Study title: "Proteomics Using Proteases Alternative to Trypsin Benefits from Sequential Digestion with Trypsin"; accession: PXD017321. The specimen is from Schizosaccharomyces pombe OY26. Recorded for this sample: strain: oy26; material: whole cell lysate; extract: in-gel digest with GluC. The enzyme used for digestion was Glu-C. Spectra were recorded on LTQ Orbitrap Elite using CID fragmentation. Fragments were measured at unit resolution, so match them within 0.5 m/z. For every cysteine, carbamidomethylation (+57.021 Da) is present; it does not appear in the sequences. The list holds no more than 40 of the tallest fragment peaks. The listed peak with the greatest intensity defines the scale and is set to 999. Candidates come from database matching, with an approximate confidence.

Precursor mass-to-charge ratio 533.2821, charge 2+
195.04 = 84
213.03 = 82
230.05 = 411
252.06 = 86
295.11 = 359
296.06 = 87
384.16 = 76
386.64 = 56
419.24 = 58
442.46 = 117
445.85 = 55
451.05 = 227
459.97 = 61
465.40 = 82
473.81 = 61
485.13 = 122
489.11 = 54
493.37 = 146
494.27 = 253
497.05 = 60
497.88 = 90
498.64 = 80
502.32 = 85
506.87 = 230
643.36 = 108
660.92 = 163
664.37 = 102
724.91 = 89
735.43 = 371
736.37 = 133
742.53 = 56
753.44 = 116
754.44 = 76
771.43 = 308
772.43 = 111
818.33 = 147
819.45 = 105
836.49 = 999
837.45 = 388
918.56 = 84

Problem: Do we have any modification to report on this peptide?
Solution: No reportable modification.

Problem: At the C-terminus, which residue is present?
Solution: Glutamate (E).

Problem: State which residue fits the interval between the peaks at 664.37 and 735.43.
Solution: Spacing 71.06 -> alanine (A), residue mass 71.04.

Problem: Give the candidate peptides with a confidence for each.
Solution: TQTAKIQFE
Estimated confidence: 0.99

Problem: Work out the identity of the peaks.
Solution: b2-NH3 = 213.03 | b2 = 230.05 | y2 = 295.11 | b4-H2O = 384.16 | b8²⁺ = 459.97 | y8-H2O²⁺ = 473.81 | a5 = 502.32 | b6 = 643.36 | y5 = 664.37 | y6 = 735.43 | y6 M+1 = 736.37 | b7-H2O = 753.44 | b7 = 771.43 | b7 M+1 = 772.43 | y7 = 836.49 | y7 M+1 = 837.45 | b8 = 918.56

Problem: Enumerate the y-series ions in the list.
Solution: y2, y5, y6 and y7.